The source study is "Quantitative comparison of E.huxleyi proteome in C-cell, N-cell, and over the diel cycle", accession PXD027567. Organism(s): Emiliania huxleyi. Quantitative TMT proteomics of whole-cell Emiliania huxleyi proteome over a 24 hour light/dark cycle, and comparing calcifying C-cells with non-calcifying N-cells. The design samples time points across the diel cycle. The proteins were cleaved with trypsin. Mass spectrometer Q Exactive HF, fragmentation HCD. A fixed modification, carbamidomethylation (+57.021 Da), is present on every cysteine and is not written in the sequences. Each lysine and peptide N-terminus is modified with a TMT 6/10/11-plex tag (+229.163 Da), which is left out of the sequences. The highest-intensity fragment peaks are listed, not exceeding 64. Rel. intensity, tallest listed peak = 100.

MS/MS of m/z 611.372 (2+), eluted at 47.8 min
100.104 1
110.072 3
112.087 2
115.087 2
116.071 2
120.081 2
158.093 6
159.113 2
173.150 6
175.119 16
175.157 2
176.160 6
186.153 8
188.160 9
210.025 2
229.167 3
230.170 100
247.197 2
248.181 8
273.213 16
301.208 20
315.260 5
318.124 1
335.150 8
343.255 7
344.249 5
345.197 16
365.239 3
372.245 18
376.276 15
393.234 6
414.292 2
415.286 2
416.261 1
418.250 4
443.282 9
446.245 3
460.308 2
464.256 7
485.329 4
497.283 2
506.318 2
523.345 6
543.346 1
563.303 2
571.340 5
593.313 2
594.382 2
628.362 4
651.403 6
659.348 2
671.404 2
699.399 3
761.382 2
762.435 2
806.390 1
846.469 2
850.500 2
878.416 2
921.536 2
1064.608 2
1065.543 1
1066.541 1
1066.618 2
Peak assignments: y1 = 376.276, y2 = 523.345, y3 = 594.382, y4 = 651.403, y6 = 850.500, y7 = 921.536, b1 = 301.208, b2 = 372.245, b3 = 443.282, b4 = 571.340, b5 = 628.362, b6 = 699.399, b7 = 846.469, y2-NH3 = 506.318, y5-NH3 = 762.435, a1 = 273.213, a2 = 344.249, a3 = 415.286, a4 = 543.346, a6 = 671.404, immonium F = 120.081, whole tag = 230.170
Likeliest peptide: AAAQGAFK (secure, 99%)
PTMs: only the fixed ones
Theoretical neutral mass: 1220.7283 Da
Matched intensity: 56%
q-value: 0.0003
Precursor neutral mass: 1220.729 Da